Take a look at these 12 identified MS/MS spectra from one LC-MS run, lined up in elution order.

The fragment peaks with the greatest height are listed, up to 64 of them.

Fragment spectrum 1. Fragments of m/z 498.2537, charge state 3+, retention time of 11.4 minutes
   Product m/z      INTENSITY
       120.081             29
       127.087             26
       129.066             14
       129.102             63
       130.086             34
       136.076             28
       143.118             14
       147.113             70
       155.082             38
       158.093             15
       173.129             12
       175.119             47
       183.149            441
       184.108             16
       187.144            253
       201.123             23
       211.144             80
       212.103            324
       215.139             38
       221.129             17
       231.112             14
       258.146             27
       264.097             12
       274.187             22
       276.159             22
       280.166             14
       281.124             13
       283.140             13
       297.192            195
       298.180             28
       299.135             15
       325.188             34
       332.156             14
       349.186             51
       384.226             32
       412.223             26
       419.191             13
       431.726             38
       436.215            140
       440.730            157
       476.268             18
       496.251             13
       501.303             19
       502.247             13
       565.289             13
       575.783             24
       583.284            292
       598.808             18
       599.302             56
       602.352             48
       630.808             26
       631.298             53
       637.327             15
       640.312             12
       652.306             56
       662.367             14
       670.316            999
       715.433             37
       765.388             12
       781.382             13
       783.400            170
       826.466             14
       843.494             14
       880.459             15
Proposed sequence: TLQFGHM[Oxidation]SVTVEK
P(correct): 90%
PTMs: oxidation on M7
Formula: C65H105N17O21S
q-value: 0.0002
Peak labels: 120.081 F immonium | 129.102 y1-H2O | 130.086 y1-NH3 | 147.113 y1 | 187.144 a2 | 215.139 b2 | 258.146 y2-H2O | 276.159 y2 | 325.188 b3-H2O | 476.268 y4 | 502.247 y9++ | 575.783 y10++ | 630.808 y11-H2O++ | 631.298 y11-NH3++ | 662.367 y6
Probable co-eluting peptide: GGPISFSSSR (2+, m/z 497.75): 175.119 y1 | 212.103 b3 | 349.186 y3 | 436.215 y4 | 583.284 y5 | 670.316 y6 | 783.400 y7

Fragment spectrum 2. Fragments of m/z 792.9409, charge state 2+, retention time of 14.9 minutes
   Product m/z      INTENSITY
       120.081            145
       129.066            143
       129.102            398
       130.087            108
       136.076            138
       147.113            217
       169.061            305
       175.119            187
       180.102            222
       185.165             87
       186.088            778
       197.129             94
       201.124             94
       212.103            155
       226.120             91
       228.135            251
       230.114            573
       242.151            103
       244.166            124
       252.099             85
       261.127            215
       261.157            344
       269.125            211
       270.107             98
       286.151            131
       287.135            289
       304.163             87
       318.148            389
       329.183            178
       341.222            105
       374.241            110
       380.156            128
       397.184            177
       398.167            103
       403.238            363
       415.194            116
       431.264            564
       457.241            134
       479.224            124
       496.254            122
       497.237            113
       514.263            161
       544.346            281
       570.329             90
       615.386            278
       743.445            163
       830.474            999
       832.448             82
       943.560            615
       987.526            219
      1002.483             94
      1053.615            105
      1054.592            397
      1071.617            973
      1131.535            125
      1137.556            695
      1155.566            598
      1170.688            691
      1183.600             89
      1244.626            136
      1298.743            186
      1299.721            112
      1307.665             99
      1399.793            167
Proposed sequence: GQTQVQISQALGLNK
P(correct): 99%
PTMs: none
Formula: C67H117N21O23
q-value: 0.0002
Peak labels: 129.102 y1-H2O | 130.087 y1-NH3 | 147.113 y1 | 169.061 b2-NH3 | 186.088 b2 | 201.124 int. IS | 212.103 int. QT-H2O | 228.135 int. QV | 230.114 int. QT | 242.151 int. QI | 261.157 y2 | 269.125 b3-H2O | 270.107 b3-NH3 | 287.135 b3 | 329.183 int. TQV | 341.222 int. VQI | 374.241 y3 | 397.184 b4-H2O | 398.167 b4-NH3 | 415.194 b4 | 431.264 y4 | 457.241 int. QTQV | 496.254 b5-H2O | 497.237 b5-NH3 | 514.263 b5 | 544.346 y5 | 615.386 y6 | 743.445 y7 | 830.474 y8 | 943.560 y9 | 1053.615 y10-H2O | 1054.592 y10-NH3 | 1071.617 y10 | 1170.688 y11 | 1298.743 y12 | 1399.793 y13

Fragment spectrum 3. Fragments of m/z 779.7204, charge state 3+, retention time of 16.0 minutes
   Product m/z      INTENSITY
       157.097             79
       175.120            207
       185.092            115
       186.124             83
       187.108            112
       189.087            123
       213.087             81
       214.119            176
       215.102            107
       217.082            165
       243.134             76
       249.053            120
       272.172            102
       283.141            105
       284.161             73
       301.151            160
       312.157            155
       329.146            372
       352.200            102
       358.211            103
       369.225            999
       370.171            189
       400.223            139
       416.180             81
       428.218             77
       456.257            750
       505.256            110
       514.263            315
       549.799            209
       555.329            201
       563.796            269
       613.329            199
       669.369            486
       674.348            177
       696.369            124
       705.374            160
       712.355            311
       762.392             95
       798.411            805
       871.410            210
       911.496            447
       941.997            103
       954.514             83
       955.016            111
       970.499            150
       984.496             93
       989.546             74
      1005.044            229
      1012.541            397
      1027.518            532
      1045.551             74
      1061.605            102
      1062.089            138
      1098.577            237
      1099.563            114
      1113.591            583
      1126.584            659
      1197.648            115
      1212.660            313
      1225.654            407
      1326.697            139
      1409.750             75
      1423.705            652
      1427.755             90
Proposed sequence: GGVDVSGGVSVPDINLGEGHMNVK
P(correct): 90%
PTMs: none
Formula: C98H161N29O35S
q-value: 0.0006
Peak labels: 186.124 a3 | 214.119 b3 | 301.151 a4 | 329.146 b4 | 400.223 a5 | 428.218 b5 | 712.355 y13++ | 871.410 y8 | 984.496 y9 | 1423.705 y13
Probable co-eluting peptide: DTLTSRPAQGVVTTLENVSPPR (3+, m/z 780.08): 175.120 y1 | 217.082 b2 | 272.172 y2 | 369.225 y3 | 456.257 y4 | 555.329 y5 | 669.369 y6 | 674.348 b6 | 798.411 y7 | 911.496 y8 | 970.499 b9 | 1012.541 y9 | 1027.518 b10 | 1113.591 y10 | 1126.584 b11 | 1212.660 y11 | 1225.654 b12 | 1326.697 b13 | 1427.755 b14

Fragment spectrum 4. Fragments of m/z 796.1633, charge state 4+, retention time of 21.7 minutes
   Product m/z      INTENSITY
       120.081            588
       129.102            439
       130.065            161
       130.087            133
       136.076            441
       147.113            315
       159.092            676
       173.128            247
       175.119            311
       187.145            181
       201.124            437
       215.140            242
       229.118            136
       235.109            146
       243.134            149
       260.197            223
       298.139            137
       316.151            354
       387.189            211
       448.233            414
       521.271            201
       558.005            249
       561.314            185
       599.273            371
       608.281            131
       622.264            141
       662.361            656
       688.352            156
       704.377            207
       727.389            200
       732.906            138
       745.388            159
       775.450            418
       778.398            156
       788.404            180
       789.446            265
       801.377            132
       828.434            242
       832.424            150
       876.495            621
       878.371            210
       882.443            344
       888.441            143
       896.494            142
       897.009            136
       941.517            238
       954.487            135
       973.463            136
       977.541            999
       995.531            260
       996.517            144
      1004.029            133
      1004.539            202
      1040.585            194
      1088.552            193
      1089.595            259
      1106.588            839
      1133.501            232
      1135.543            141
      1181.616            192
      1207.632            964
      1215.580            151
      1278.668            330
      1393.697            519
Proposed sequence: AANPSQHGDPSAWATILAVLWLHANGQDLK
P(correct): 90%
PTMs: none
Formula: C143H217N41O42
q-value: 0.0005
Peak labels: 129.102 y1-H2O | 130.087 y1-NH3 | 147.113 y1 | 159.092 W immonium | 260.197 y2 | 732.906 y13++ | 745.388 y7 | 778.398 y29++++ | 789.446 y14++ | 878.371 b9 | 882.443 y8 | 995.531 y9 | 1133.501 b12 | 1181.616 y10

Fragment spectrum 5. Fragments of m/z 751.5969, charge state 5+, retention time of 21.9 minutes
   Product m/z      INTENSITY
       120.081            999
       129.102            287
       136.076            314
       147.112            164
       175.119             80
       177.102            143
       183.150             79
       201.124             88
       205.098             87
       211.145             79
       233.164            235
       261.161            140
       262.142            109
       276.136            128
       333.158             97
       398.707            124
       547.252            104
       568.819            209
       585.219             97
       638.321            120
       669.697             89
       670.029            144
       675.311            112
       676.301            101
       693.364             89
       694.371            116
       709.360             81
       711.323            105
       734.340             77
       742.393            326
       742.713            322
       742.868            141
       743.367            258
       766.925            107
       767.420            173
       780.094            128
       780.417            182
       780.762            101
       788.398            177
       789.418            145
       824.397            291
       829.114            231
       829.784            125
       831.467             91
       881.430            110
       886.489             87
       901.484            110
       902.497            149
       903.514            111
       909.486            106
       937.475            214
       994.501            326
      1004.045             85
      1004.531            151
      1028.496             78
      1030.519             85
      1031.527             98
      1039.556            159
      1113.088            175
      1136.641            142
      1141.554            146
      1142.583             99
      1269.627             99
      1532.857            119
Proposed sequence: YDREFLLGFQFIFASMQKPEGLPHITDVVLDK
P(correct): 90%
PTMs: none
Formula: C176H265N41O48S
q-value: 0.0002
Peak labels: 120.081 F immonium | 129.102 y1-H2O | 136.076 Y immonium | 147.112 y1 | 177.102 int. GF-CO | 183.150 int. LP-CO | 205.098 int. GF | 211.145 int. LP | 233.164 int. FL-CO | 261.161 int. FL | 262.142 y2 | 276.136 int. FQ | 333.158 int. GFQ | 568.819 y10++ | 669.697 y18+++ | 670.029 y18+++ isotope | 693.364 y19+++ | 711.323 b5 | 742.393 y20+++ | 766.925 y14++ | 767.420 y14++ isotope | 780.094 y21+++ | 824.397 b6 | 829.114 y22+++ | 886.489 y16-NH3++ | 909.486 a7 | 937.475 b7 | 994.501 b8 | 1004.045 y18++ | 1039.556 y19++ | 1113.088 y20++ | 1136.641 y10 | 1141.554 b9 | 1269.627 b10 | 1532.857 y14

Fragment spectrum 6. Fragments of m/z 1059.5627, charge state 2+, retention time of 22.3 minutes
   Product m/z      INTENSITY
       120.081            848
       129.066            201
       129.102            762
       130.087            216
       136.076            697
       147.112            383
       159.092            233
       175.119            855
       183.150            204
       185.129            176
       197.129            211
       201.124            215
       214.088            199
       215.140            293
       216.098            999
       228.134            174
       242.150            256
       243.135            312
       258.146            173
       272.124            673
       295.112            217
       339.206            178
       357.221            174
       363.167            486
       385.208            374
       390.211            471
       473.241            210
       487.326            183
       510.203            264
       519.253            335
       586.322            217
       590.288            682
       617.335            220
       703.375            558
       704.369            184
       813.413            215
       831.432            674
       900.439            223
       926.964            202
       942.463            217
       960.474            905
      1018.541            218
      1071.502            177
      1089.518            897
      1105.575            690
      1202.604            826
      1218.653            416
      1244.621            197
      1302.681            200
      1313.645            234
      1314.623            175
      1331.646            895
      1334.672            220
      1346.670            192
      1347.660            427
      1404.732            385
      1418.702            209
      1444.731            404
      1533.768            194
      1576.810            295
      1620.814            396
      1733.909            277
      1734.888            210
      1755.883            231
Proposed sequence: EAAILSEWLSTTEAELVQK
P(correct): 90%
PTMs: none
Formula: C94H152N22O33
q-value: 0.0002
Peak labels: 129.102 y1-H2O | 130.087 y1-NH3 | 147.112 y1 | 159.092 W immonium | 258.146 y2-NH3 | 272.124 b3 | 385.208 b4 | 487.326 y4 | 900.439 b8 | 1018.541 y9 | 1105.575 y10 | 1218.653 y11 | 1404.732 y12 | 1533.768 y13 | 1620.814 y14 | 1733.909 y15
Probable co-eluting peptide: TNFM[Oxidation]YQVDTLKDM[Oxidation]LLELEEQLAESQR (3+, m/z 1059.51): 175.119 y1 | 216.098 b2 | 363.167 b3 | 390.211 y3 | 510.203 b4 | 519.253 y4 | 590.288 y5 | 703.375 y6 | 831.432 y7 | 960.474 y8 | 1089.518 y9 | 1202.604 y10 | 1331.646 y11 | 1444.731 y12

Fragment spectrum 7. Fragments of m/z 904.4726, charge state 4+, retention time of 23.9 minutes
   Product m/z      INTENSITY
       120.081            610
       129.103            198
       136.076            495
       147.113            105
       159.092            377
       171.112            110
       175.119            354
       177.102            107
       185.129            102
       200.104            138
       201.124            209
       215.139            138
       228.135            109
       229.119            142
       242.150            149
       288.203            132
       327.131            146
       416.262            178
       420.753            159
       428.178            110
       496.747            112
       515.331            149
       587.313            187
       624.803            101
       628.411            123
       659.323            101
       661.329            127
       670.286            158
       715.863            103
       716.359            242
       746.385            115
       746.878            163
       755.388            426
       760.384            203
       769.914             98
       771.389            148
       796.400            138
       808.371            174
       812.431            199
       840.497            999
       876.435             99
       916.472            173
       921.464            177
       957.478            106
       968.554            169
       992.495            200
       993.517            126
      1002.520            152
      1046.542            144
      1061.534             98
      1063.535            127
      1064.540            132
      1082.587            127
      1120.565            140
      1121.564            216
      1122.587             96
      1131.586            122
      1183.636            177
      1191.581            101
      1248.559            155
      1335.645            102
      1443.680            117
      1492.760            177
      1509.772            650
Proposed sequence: MSQYANLLAAQGSIAAALAFLPDNTNQPDIVQLR
P(correct): 90%
PTMs: none
Formula: C159H256N44O50S
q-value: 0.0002
Peak labels: 120.081 F immonium | 136.076 Y immonium | 175.119 y1 | 185.129 int. LA | 200.104 int. AQ | 201.124 int. SI | 228.135 int. NL | 229.119 int. DI | 242.150 int. QL | 288.203 y2 | 327.131 int. PDN | 416.262 y3 | 420.753 y7++ | 428.178 int. PDNT | 515.331 y4 | 628.411 y5 | 746.385 y13-H2O++ | 746.878 y13-NH3++ | 755.388 y13++ | 808.371 b7 | 840.497 y7 | 921.464 b8 | 968.554 y8 | 992.495 b9 | 1063.535 b10 | 1064.540 b10 isotope | 1082.587 y9 | 1183.636 y10 | 1191.581 b11 | 1335.645 b13 | 1492.760 y13-NH3 | 1509.772 y13
Probable co-eluting peptide: SADFVVEAIGTEVGTLGFSIEGPSQAK (3+, m/z 903.79): 147.113 y1 | 587.313 y6 | 716.359 y7 | 916.472 y9 | 1120.565 y11

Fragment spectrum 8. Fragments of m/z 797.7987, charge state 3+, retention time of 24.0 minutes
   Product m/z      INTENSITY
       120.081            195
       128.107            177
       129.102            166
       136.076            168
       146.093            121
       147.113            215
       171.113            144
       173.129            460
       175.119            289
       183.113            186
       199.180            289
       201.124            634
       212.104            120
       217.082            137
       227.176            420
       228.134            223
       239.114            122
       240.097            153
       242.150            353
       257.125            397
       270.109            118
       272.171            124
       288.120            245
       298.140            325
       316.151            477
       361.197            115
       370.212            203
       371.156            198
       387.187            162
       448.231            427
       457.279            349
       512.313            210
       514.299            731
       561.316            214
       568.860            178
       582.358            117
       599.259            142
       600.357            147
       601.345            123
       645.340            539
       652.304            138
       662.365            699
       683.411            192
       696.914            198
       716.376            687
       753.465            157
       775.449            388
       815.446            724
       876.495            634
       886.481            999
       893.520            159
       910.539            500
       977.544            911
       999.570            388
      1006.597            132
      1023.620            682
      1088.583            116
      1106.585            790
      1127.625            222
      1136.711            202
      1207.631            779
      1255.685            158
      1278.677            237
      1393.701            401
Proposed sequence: ILVQQTLNILQQLAVAMGPNVK
P(correct): 99%
PTMs: none
Formula: C107H187N29O30S
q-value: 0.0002
Peak labels: 129.102 y1-H2O | 147.113 y1 | 199.180 a2 | 227.176 b2 | 242.150 int. AVA | 370.212 int. LQQ | 457.279 y4 | 514.299 y5 | 582.358 b5 | 645.340 y6 | 683.411 b6 | 716.376 y7 | 815.446 y8 | 886.481 y9 | 910.539 b8 | 999.570 y10 | 1006.597 b9-NH3 | 1023.620 b9 | 1127.625 y11 | 1136.711 b10 | 1255.685 y12
Probable co-eluting peptide: VTDATETTITISWR (2+, m/z 797.41): 175.119 y1 | 201.124 b2 | 316.151 b3 | 361.197 y2 | 387.187 b4 | 448.231 y3 | 561.316 y4 | 662.365 y5 | 775.449 y6 | 876.495 y7 | 977.544 y8 | 1106.585 y9 | 1207.631 y10 | 1278.677 y11 | 1393.701 y12

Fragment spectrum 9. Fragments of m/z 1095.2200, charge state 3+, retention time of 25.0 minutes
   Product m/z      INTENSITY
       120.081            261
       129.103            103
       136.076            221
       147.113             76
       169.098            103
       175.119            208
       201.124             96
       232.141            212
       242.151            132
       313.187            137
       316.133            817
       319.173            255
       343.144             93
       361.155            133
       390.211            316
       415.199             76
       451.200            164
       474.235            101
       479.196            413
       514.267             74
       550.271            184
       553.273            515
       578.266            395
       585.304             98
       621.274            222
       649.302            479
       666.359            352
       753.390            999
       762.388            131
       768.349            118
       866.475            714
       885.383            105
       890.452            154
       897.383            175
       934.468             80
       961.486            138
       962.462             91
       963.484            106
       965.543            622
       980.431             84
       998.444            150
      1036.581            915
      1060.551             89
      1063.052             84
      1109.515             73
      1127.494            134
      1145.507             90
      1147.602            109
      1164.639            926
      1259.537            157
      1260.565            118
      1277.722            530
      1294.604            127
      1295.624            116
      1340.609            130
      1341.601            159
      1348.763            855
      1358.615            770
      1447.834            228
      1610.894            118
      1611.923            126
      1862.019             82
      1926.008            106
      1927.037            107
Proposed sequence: MTQIM[Oxidation]FETFNVPAM[Oxidation]YVAIQAVLSLYASGR
P(correct): 90%
PTMs: oxidation on M5 and oxidation on M14
Formula: C148H231N35O43S3
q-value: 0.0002
Peak labels: 120.081 F immonium | 136.076 Y immonium | 169.098 int. PA | 175.119 y1 | 201.124 int. LS | 232.141 y2 | 242.151 int. QI | 313.187 int. AIQ | 316.133 int. PAM[Oxidation] | 319.173 y3 | 343.144 b3-H2O | 361.155 b3 | 390.211 y4 | 415.199 int. VPAM[Oxidation] | 474.235 b4 | 479.196 int. PAM[Oxidation]Y | 553.273 y5 | 578.266 int. PAM[Oxidation]YV | 621.274 b5 | 649.302 int. PAM[Oxidation]YVA | 666.359 y6 | 753.390 y7 | 768.349 b6 | 866.475 y8 | 897.383 b7 | 965.543 y9 | 980.431 b8-H2O | 1036.581 y10 | 1127.494 b9-H2O | 1145.507 b9 | 1147.602 y11-NH3 | 1164.639 y11 | 1259.537 b10 | 1277.722 y12 | 1340.609 b11-H2O | 1348.763 y13 | 1358.615 b11 | 1447.834 y14 | 1610.894 y15 | 1862.019 y18-CH4SO | 1926.008 y18

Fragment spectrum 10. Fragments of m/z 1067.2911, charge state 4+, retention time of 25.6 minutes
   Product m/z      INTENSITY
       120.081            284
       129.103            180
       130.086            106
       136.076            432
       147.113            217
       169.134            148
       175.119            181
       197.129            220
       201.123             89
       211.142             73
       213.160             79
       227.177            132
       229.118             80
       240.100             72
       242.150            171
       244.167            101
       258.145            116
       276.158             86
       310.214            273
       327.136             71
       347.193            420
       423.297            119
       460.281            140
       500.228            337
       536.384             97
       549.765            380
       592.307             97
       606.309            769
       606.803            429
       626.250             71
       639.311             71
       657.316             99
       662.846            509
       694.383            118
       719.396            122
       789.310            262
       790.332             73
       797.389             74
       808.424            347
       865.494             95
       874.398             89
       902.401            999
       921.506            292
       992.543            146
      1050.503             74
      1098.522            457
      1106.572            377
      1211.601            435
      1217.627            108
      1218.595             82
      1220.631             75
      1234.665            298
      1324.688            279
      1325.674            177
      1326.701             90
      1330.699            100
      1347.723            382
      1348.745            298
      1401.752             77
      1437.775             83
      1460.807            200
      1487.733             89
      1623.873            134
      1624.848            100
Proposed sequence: ASSHQDYIPVLLLVDDFEEQQNTYILQNAINSFIAEK
P(correct): 99%
PTMs: none
Formula: C192H293N47O63
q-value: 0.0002
Peak labels: 120.081 F immonium | 129.103 y1-H2O | 130.086 y1-NH3 | 136.076 Y immonium | 147.113 y1 | 169.134 int. PV-CO | 197.129 int. PV | 211.142 int. IP | 213.160 int. VL | 227.177 int. LL | 242.150 int. LQ | 258.145 y2-H2O | 276.158 y2 | 310.214 int. IPV | 347.193 y3 | 423.297 int. IPVL | 460.281 y4 | 500.228 b9++ | 536.384 int. PVLLL | 549.765 b10++ | 606.309 b11++ | 626.250 b6 | 662.846 b12++ | 694.383 y6 | 719.396 b13++ | 789.310 b7 | 808.424 y7 | 902.401 b8 | 921.506 y8 | 992.543 y9 | 1098.522 b10 | 1106.572 y10 | 1211.601 b11 | 1217.627 y11-NH3 | 1234.665 y11 | 1324.688 b12 | 1330.699 y12-NH3 | 1347.723 y12 | 1437.775 b13 | 1460.807 y13 | 1623.873 y14

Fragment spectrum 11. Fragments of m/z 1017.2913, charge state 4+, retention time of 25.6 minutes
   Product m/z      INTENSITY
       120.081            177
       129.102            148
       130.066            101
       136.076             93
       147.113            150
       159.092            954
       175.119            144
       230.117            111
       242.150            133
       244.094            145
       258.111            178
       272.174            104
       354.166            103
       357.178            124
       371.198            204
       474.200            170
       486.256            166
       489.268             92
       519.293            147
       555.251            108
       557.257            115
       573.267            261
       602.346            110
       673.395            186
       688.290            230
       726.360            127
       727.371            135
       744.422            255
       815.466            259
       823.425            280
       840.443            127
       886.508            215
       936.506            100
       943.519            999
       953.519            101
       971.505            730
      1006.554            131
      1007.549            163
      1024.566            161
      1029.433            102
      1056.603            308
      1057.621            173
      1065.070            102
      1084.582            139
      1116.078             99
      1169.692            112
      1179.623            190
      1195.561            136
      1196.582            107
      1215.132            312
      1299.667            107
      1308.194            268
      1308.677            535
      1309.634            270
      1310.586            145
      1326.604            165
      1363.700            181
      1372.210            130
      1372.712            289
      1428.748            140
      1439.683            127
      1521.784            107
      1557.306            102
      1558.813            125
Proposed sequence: QELLENLLAWLQWAETTLTEKDKEVIPQEIEEVK
P(correct): 90%
PTMs: none
Formula: C184H293N43O60
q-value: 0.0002
Peak labels: 129.102 y1-H2O | 147.113 y1 | 159.092 W immonium | 230.117 a2 | 242.150 int. LQ | 244.094 int. EN | 258.111 b2 | 354.166 b3-NH3 | 357.178 int. LEN | 371.198 b3 | 486.256 y8++ | 727.371 b6 | 823.425 b7-NH3 | 840.443 b7 | 936.506 b8-NH3 | 953.519 b8 | 971.505 y8 | 1006.554 b9-H2O | 1007.549 b9-NH3 | 1024.566 b9 | 1084.582 y9 | 1179.623 y20++ | 1215.132 y21++ | 1299.667 y22-NH3++ | 1308.194 y22++ | 1363.700 y23-NH3++ | 1372.210 y23++ | 1372.712 y23++ isotope | 1428.748 y24++ | 1521.784 y25++ | 1557.306 y26++
Probable co-eluting peptide: GTEWVDPEDPTVIAENELLGAAAAIEAAAK (3+, m/z 1017.85): 474.200 b4 | 489.268 y5 | 573.267 b5 | 688.290 b6 | 744.422 y8 | 815.466 y9 | 943.519 y11 | 1056.603 y12 | 1169.692 y13

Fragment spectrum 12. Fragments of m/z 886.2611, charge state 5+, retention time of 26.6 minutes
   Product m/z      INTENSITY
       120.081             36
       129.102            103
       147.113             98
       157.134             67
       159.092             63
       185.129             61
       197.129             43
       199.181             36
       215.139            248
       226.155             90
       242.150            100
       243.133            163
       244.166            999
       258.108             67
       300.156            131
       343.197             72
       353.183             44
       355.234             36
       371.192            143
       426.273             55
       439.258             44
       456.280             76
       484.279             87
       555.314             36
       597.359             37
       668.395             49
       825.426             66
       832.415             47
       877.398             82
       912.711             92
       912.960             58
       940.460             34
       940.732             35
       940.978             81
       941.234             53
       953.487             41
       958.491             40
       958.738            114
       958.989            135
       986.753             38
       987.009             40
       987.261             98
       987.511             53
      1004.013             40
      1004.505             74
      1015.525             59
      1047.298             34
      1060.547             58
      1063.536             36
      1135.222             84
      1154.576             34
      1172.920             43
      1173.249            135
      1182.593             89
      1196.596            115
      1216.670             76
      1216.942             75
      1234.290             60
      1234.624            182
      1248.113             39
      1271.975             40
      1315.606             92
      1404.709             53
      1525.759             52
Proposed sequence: LEGALLALGQFQHALEELMGWLTHTEELLDAQRPISGDPK
P(correct): 90%
PTMs: none
Formula: C198H312N52O61S
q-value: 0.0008
Peak labels: 120.081 F immonium | 129.102 y1-H2O | 147.113 y1 | 157.134 int. AL-CO | 159.092 W immonium | 185.129 int. AL | 215.139 a2 | 226.155 y2-H2O | 242.150 int. GAL | 243.133 b2 | 244.166 y2 | 258.108 int. EGA | 300.156 b3 | 343.197 a4 | 353.183 b4-H2O | 355.234 int. GALL | 371.192 b4 | 456.280 a5 | 484.279 b5 | 597.359 b6 | 668.395 b7 | 825.426 y15-H2O++ | 953.487 y17++ | 1004.013 y18++ | 1004.505 y18++ isotope | 1060.547 y19++

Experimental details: Conditions of this sample: strain: H9c2. Cleavage enzyme: trypsin. Fragmentation technique: HCD.